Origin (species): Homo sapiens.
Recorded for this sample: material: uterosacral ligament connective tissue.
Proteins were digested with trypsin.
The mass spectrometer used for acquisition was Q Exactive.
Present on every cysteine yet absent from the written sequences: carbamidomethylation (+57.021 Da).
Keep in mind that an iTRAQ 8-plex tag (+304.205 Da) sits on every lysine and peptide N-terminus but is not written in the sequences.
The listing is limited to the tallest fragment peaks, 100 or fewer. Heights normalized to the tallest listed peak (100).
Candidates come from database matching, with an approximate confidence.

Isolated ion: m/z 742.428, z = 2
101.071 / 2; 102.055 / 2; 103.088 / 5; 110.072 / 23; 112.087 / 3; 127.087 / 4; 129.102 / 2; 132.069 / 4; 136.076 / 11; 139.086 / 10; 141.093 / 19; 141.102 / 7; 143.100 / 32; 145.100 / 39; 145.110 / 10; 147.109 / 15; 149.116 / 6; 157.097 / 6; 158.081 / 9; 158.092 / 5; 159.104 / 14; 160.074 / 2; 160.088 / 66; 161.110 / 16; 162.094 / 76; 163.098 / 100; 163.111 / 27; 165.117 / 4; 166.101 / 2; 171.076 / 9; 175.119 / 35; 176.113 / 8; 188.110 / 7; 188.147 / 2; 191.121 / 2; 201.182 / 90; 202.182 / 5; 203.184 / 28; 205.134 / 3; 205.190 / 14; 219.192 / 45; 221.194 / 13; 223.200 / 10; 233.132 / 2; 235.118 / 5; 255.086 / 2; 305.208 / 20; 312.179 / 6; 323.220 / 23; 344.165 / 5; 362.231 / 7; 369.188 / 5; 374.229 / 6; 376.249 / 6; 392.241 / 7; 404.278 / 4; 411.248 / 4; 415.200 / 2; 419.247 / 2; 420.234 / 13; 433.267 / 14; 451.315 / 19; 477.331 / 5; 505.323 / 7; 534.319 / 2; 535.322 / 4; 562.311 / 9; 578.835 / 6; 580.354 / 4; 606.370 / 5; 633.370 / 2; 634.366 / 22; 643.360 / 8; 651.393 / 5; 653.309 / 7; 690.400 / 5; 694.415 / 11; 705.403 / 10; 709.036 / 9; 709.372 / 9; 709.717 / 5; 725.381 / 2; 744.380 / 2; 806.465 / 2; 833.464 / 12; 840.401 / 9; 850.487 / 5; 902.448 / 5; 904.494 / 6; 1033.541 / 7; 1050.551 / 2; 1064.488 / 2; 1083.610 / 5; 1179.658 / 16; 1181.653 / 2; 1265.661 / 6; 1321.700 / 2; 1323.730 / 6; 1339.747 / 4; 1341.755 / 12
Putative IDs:
1. SLEAQAEK, 90%
PTMs: only the fixed ones
Formula: C50[13C]14H110N16[15N]2O21
Matched intensity: 12%
Backbone bonds with an ion: 7 of 7
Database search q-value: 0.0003
Measured neutral mass: 1482.841 Da
Order not shown by the fragments: none
Assigned peaks:
- 451.32: y1
- 580.35: y2
- 651.39: y3
- 850.49: y5
- 392.24: b1
- 505.32: b2
- 634.37: b3
- 705.40: b4
- 833.46: b5
- 904.49: b6
- 1033.54: b7
- 477.33: a2
- 606.37: a3
- 101.07: imm. Q
- 102.06: imm. E
- 305.21: tag ion